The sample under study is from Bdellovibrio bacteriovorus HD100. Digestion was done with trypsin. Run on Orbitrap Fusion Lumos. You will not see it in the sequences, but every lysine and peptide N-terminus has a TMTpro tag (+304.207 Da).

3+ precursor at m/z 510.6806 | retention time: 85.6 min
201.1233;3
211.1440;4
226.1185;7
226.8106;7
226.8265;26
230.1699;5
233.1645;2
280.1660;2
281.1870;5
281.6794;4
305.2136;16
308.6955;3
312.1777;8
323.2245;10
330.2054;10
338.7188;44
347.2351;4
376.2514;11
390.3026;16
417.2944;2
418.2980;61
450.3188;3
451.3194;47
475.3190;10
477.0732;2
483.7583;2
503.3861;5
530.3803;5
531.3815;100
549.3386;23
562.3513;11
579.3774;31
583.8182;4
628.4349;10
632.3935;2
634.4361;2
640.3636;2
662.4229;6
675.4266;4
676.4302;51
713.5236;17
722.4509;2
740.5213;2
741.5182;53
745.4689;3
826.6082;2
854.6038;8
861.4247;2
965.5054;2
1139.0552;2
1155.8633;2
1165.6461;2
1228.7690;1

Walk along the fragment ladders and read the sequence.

Precursor m/z 510.6806, charge 3+, neutral mass 1529.020 Da.

y ladder as read from the C-terminus, with water plus a proton (19.018) as the base:
y1 451.3194: +432.3016 = K(+304.21)
y2 579.3774: +128.0580 = Q
y3 676.4302: +97.0528 = P
Mass difference, last y ion to MH+: 853.60 = a gap (residues unknown)

b-ion ladder, read starting at the N-terminus, from a single proton (1.007):
b1 418.2980: +417.2907 = L/I with the terminal +304.21
b2 531.3815: +113.0835 = L/I
b3 628.4349: +97.0534 = P
b4 741.5182: +113.0833 = L/I
b5 854.6038: +113.0856 = L/I
Remainder from the last b ion to MH+ minus water: 657.41 = a gap (residues unknown)

The matching peptide is ILPLLPQK; 1529.020 Da is its calculated mass. Telling L from I takes more than these masses.

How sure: 0.99
Interpreted peaks:
531.38  b2
418.30  b1
741.52  b4
676.43  y3
451.32  y1
338.72  y3^2
579.38  y2
549.34  internal-PLLPQ
713.52  a4
305.21  cleaved tag
390.30  a1
562.35  y2-NH3
330.21  y3-NH3^2
628.43  b3
854.60  b5
226.12  internal-PQ
503.39  a2
211.14  internal-LP
281.68  y2-NH3^2
826.61  a5